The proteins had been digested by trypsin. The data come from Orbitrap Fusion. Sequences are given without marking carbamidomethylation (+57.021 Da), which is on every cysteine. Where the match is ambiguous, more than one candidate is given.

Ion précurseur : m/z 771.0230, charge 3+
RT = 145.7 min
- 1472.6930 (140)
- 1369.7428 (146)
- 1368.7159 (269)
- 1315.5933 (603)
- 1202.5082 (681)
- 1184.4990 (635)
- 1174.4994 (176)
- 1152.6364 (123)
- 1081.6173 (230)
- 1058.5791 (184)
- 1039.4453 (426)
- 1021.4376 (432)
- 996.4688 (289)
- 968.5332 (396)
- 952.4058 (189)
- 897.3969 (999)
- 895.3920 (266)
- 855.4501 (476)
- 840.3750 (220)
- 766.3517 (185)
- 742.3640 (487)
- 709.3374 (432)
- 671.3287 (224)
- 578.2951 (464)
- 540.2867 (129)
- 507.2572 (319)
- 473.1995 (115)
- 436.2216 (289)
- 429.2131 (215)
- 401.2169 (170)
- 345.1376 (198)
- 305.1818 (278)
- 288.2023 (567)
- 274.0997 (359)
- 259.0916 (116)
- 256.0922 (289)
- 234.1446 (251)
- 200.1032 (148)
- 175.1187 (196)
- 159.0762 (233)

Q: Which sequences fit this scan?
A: [-17.0265]-QIGFAEHEGSYLVGMMAAMASK
Match confidence: very high, 99%

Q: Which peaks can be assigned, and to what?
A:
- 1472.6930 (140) [none]
- 1369.7428 (146) [none]
- 1368.7159 (269) [none]
- 1315.5933 (603) [b12]
- 1202.5082 (681) [b11]
- 1184.4990 (635) [b11-H2O]
- 1174.4994 (176) [none]
- 1152.6364 (123) [none]
- 1081.6173 (230) [none]
- 1058.5791 (184) [none]
- 1039.4453 (426) [b10]
- 1021.4376 (432) [b10-H2O]
- 996.4688 (289) [y10]
- 968.5332 (396) [none]
- 952.4058 (189) [b9]
- 897.3969 (999) [y9]
- 895.3920 (266) [b8]
- 855.4501 (476) [none]
- 840.3750 (220) [y8]
- 766.3517 (185) [b7]
- 742.3640 (487) [none]
- 709.3374 (432) [y7]
- 671.3287 (224) [none]
- 578.2951 (464) [y6]
- 540.2867 (129) [none]
- 507.2572 (319) [y5]
- 473.1995 (115) [none]
- 436.2216 (289) [y4]
- 429.2131 (215) [b4]
- 401.2169 (170) [a4]
- 345.1376 (198) [none]
- 305.1818 (278) [y3]
- 288.2023 (567) [none]
- 274.0997 (359) [none]
- 259.0916 (116) [none]
- 256.0922 (289) [none]
- 234.1446 (251) [y2]
- 200.1032 (148) [none]
- 175.1187 (196) [none]
- 159.0762 (233) [none]
Likely co-fragmented peptide: ASDAQLEEVTDALLLAMHDLR [z=3] - 159.0762 b2 | 175.1187 y1 | 288.2023 y2 | 345.1376 b4 | 473.1995 b5 | 540.2867 y4 | 671.3287 y5 | 742.3640 y6 | 855.4501 y7 | 968.5332 y8 | 1081.6173 y9